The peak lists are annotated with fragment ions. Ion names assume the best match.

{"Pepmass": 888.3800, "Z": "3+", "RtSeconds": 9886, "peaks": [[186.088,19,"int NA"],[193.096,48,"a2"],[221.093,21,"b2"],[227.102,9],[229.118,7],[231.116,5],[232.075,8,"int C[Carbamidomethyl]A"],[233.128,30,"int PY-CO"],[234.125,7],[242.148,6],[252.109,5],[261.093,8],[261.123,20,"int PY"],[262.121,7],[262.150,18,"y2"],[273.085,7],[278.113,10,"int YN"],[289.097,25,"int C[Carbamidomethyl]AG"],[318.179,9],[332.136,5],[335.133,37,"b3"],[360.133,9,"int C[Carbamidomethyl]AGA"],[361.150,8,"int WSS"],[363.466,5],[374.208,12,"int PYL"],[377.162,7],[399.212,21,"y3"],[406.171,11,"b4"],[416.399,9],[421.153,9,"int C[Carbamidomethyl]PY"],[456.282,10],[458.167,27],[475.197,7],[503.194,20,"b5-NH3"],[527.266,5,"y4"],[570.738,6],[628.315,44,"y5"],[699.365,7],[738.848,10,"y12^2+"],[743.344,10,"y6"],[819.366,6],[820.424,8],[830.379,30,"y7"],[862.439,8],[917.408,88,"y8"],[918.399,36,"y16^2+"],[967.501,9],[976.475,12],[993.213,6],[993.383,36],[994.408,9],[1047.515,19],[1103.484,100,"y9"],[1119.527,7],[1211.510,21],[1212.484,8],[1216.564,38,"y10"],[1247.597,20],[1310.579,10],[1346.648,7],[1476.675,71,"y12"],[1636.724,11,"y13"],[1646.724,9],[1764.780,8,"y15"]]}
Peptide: GYNANFC[Carbamidomethyl]AGAC[Carbamidomethyl]PYLWSSDTQHSR with an M+1 precursor
Assignment confidence: 90%
Competing matches: none found
Modified residues: carbamidomethylation on C7 and carbamidomethylation on C11
Chemical formula: C114H160N34O37S2
Monoisotopic mass: 2661.1125 Da
Explained intensity: 69%
Bonds covered: 16 of 22
From protein: Transforming growth factor beta-2 proprotein (TGFB2, P61812)
Position in protein: 340-362
Precursor neutral mass: 2662.118 Da (M+1 peak)

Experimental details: Sample from Homo sapiens. The sample: material: eutopic endometrial stromal cells; method: SILAC spike-in standard, Q Exactive LC-MS/MS. Digestion of the proteins employed trypsin. These are HCD spectra.